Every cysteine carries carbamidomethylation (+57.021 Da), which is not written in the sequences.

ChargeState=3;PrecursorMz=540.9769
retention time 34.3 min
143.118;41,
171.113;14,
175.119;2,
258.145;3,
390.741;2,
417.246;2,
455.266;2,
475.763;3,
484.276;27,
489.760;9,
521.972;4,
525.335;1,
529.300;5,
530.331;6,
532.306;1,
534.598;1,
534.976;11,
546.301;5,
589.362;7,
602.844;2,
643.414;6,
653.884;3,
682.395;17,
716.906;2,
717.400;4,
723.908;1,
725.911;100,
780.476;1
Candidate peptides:
* GISGEQRIHLLLER - 99%
Modified residues: none
Formula: C70H121N23O21
Calculated mass: 1619.9107 Da
Cleavages seen: 11 of 13
Residues whose order the peaks leave open: R7-I8, L12-E13
Peak identities:
175.12: y1
417.25: y3
530.33: y4
643.41: y5
780.48: y6
390.74: y6 2+
525.34: y8 2+
589.36: y9 2+
653.88: y10 2+
682.40: y11 2+
455.27: y11 3+
725.91: y12 2+
484.28: y12 3+
521.97: y13 3+
171.11: b2
258.15: b3
489.76: b9 2+
546.30: b10 2+
602.84: b11 2+
723.91: b13 2+
716.91: y12-H2O 2+
717.40: y12-NH3 2+
143.12: a2
534.98: prec-H2O 3+

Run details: Conditions of this sample: run type: standard. The fragments were produced by HCD. Material: synthetic peptides.